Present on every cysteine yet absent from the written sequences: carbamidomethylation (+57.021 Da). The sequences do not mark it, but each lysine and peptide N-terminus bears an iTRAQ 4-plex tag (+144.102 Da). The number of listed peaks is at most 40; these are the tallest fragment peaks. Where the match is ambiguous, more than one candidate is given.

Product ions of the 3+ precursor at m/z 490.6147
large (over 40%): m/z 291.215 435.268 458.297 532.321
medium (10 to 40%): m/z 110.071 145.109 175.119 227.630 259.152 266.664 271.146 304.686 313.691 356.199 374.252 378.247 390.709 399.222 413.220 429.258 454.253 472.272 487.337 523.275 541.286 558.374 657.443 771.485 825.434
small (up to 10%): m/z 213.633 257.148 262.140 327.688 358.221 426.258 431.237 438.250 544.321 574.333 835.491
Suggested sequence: ATHSIGNIPGSK, 99%
PTMs: only the fixed ones
Chemical formula: C58[13C]6H108N18[15N]2O19
Theoretical neutral mass: 1468.8242 Da
Precursor error: -1.3 ppm
Bonds covered: 9 of 11
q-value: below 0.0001
Protein's organism: Mus musculus
Measured neutral mass: 1468.822 Da
Peak labels: y(1) = 291.215, y(2) = 378.247, y(3) = 435.268, y(4) = 532.321, y(4) 2+ = 266.664, b(3) = 454.253, b(3) 2+ = 227.630, b(4) = 541.286, b(4) 2+ = 271.146, b(5) 2+ = 327.688, b(6) 2+ = 356.199, b(7) = 825.434, b(7) 2+ = 413.220, b(4)-H2O = 523.275, b(4)-H2O 2+ = 262.140, a(3) = 426.258, imm(H) = 110.071, whole tag = 145.109

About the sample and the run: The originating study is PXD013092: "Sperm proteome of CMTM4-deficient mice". Sample from Mus musculus. The sample: material: sperm; itraq mix: Cmtm4 knockout and wild type. Protease used: trypsin. Measured on Q Exactive.